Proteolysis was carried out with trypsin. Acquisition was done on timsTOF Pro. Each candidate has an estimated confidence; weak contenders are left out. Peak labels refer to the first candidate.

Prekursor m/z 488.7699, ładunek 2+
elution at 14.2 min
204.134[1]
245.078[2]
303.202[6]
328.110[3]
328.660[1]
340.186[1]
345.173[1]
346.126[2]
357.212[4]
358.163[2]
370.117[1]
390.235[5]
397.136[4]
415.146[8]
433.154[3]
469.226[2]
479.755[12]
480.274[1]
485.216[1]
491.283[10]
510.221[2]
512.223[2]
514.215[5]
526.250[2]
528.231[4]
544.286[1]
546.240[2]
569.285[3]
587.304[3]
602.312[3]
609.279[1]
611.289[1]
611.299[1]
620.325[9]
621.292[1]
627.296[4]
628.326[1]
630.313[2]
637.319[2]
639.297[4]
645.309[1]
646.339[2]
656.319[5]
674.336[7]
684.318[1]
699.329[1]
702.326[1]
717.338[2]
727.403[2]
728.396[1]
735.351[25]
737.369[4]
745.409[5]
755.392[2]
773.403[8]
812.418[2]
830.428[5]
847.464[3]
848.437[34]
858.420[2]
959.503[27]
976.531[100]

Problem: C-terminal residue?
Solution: K, that is, lysine.

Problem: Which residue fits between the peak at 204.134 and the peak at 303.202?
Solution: The spacing of 99.068 matches valine (V), whose residue mass is 99.068.

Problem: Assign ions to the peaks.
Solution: 204.134 is y2 | 303.202 is y3 | 390.235 is y4 | 491.283 is y5 | 620.325 is y6 | 735.351 is y7 | 848.437 is y8 | 357.212 is b3 | 587.304 is b5 | 674.336 is b6 | 773.403 is b7 | 830.428 is b8 | 602.312 is y6-H2O | 717.338 is y7-H2O | 340.186 is b3-NH3 | 469.226 is b4-NH3 | 656.319 is b6-H2O | 755.392 is b7-H2O | 812.418 is b8-H2O | 646.339 is a6 | 745.409 is a7 | 976.531 is parent | 245.078 is internal DE | 346.126 is internal DET | 358.163 is internal LDE | 433.154 is internal DETS

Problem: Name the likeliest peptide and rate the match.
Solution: KLDETSVGK
Match confidence: 0.99

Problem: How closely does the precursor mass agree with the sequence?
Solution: The mass error is +1.6 ppm, as the calculated m/z is 488.7691.